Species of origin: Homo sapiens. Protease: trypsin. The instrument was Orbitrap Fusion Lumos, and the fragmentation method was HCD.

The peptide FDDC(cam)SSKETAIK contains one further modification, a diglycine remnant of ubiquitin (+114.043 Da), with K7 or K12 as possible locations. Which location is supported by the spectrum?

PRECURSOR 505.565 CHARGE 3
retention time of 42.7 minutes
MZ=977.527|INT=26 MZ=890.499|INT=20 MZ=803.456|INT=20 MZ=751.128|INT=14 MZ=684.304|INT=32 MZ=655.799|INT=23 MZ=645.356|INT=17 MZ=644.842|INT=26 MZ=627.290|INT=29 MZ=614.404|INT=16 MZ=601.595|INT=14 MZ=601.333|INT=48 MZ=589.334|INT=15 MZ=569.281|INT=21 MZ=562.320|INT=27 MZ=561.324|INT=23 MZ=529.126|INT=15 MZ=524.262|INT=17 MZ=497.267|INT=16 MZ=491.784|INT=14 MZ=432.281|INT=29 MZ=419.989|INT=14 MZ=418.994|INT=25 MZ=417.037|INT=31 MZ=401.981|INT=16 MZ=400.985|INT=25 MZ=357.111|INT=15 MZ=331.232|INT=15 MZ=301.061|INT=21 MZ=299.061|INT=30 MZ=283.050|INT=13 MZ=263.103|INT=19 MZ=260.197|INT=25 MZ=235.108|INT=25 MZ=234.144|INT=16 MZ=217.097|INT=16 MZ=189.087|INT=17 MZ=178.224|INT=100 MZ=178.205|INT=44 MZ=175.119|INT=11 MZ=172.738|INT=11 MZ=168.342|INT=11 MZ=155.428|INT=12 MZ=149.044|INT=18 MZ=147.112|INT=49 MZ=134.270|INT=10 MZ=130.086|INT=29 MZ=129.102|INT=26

y1+ at 147.112, y2+ at 260.197 and y4+ at 432.281 can be matched with the modification on K7, but not with it on K12. It is on K7, making the peptide FDDC(cam)SSK(gg)ETAIK.

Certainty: 0.99
Ions assigned: {"y1-H2O+": 129.102, "y1-NH3+": 130.086, "y1+": 147.112, "a2+": 235.108, "y2+": 260.197, "b2+": 263.103, "y3+": 331.232, "y4+": 432.281, "y5+": 561.324, "y9++": 569.281, "y11++": 684.304, "y6+": 803.456, "y7+": 890.499, "y8+": 977.527}